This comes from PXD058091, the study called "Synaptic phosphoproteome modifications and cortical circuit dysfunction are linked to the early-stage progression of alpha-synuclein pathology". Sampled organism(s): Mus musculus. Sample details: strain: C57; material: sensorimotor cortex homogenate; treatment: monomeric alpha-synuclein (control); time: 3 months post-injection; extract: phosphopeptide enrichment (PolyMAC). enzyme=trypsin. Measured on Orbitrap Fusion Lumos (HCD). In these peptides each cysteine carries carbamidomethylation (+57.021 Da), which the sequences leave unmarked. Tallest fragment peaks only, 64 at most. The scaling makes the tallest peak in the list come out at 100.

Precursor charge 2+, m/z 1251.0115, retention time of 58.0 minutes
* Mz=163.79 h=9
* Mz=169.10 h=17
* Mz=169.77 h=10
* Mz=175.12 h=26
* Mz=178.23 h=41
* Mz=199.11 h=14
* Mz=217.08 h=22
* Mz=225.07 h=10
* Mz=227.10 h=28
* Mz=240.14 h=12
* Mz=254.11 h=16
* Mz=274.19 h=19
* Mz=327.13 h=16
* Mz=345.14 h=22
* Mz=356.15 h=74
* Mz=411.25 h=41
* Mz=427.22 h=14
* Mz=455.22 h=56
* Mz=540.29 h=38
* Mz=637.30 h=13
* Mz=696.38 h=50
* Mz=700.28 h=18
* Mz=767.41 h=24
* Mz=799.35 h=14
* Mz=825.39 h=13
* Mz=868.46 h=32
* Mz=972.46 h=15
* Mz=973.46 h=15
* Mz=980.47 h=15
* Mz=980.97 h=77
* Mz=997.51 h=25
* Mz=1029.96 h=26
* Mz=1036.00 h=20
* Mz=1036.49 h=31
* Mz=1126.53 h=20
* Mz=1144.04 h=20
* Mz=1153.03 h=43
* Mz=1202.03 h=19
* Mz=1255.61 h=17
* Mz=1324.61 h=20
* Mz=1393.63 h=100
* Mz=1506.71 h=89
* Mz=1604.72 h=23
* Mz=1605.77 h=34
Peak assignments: y1 = 175.12, y2 = 274.19, y3 = 411.25, y4 = 540.29, y6 = 696.38, y7 = 767.41, y8 = 868.46, y9 = 997.51, y11 = 1255.61, b2 = 217.08, b3 = 345.14, b6 = 700.28, b7 = 799.35, y9-NH3 = 980.47, y12-H3PO4 = 1324.61, y18-H3PO4 2+ = 1029.96, b3-H2O = 327.13, precursor-H3PO4 2+ = 1202.03, internal PEE = 356.15, internal PEEV = 455.22
Plausible peptides:
- SEQPEEVLS(ph)S(ph)EEETAGVEHVR | 99%
Modifications: phosphorylation on S9 and phosphorylation on S10
Bonds covered: 13 of 20
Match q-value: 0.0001
Protein match: Receptor-type tyrosine-protein phosphatase N2 (Ptprn2, P80560)
Species: Mus musculus
Neutral mass: 2500.008 Da